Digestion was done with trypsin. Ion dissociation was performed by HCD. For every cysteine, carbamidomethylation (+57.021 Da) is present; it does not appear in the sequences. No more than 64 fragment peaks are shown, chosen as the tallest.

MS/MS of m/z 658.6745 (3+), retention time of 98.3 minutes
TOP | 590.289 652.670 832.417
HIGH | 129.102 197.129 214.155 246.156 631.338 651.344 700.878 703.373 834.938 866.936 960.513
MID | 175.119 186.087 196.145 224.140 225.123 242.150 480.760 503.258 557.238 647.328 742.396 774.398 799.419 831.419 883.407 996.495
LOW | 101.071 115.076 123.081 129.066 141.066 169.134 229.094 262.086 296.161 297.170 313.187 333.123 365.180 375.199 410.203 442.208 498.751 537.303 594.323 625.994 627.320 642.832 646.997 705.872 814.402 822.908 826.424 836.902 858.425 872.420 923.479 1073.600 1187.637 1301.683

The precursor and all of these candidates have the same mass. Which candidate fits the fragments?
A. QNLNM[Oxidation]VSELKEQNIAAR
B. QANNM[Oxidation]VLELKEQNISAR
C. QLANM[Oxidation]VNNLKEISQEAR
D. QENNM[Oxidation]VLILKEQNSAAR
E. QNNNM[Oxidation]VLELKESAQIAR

C - QLANM[Oxidation]VNNLKEISQEAR. Matched b and y ion counts: 3 for A, 5 for B, 22 for C, 3 for D and 4 for E.

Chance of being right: 99%
Peak labels: 101.071 a1, 175.119 y1, 186.087 internal AN, 214.155 a2, 224.140 b2-H2O, 225.123 b2-NH3, 229.094 internal NN, 242.150 b2, 246.156 y2, 262.086 internal NM[Oxidation], 296.161 b3-NH3, 313.187 b3, 333.123 internal ANM[Oxidation], 375.199 y3, 410.203 b4-NH3, 480.760 y8++, 503.258 y4, 537.303 y9++, 557.238 b5-NH3, 590.289 y5, 594.323 y10++, 627.320 b11-H2O++, 642.832 y11-NH3++, 651.344 y11++, 652.670 parent-H2O+++, 700.878 y12++, 703.373 y6, 742.396 y13-CH4SO++, 774.398 y13++, 799.419 y14-CH4SO++, 814.402 y7-H2O, 822.908 y14-NH3++, 831.419 y14++, 832.417 y7, 834.938 y15-CH4SO++, 858.425 y15-NH3++, 866.936 y15++, 883.407 b8-H2O, 923.479 y16++, 960.513 y8, 996.495 b9-H2O, 1073.600 y9, 1187.637 y10, 1301.683 y11